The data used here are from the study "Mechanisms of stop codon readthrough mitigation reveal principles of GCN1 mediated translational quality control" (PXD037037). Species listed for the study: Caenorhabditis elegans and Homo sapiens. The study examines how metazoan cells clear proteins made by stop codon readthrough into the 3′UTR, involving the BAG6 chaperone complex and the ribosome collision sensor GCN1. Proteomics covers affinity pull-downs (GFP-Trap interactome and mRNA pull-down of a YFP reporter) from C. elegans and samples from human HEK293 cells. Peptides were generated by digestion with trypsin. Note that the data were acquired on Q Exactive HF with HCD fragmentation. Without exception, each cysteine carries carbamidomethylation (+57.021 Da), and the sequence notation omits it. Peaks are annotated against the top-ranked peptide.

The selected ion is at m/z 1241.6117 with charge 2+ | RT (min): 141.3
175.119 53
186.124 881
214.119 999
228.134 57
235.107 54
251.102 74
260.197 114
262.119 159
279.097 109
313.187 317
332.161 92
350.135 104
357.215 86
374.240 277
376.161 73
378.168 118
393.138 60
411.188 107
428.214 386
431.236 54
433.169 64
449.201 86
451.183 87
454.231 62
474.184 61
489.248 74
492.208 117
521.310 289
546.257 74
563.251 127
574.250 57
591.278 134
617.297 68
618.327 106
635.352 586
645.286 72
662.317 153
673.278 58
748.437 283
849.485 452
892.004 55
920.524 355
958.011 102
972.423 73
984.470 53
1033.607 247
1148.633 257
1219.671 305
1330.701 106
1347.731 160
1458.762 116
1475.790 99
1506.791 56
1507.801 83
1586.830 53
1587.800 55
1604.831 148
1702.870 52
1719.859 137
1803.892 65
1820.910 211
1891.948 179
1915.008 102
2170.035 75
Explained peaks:
186.124	a2
214.119	b2
228.134	int LN
235.107	int YA
251.102	int DY-CO
260.197	y2
262.119	int NF
279.097	int DY
313.187	b3
350.135	int DYA
357.215	y3-NH3
374.240	y3
376.161	int NFN
378.168	int VDY
411.188	b4-NH3
428.214	b4
449.201	int VDYA
451.183	int DYAT
474.184	int TDEQ
489.248	int LNFN
521.310	y4
574.250	b5-NH3
591.278	b5
618.327	y5-NH3
635.352	y5
645.286	b6-NH3
662.317	b6
748.437	y6
849.485	y7
920.524	y8
1033.607	y9
1148.633	y10
1219.671	y11
1330.701	y12-NH3
1347.731	y12
1458.762	y13-NH3
1475.790	y13
1586.830	y14-H2O
1587.800	y14-NH3
1604.831	y14
1719.859	y15
1803.892	y16-NH3
1820.910	y16
1891.948	y17
2170.035	y19
Call: NVVDYATDEQQADLATLNFNLK
Match confidence: high
Runners-up: nothing close
Formula: C108H168N28O39 | Calculated monoisotopic mass: 2481.2023 Da | Explained intensity: 86% | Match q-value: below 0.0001 | Protein: Signal peptidase complex subunit 3 (spcs-3, P34525) | Stretches of unproven order: N1-V2, L21-K22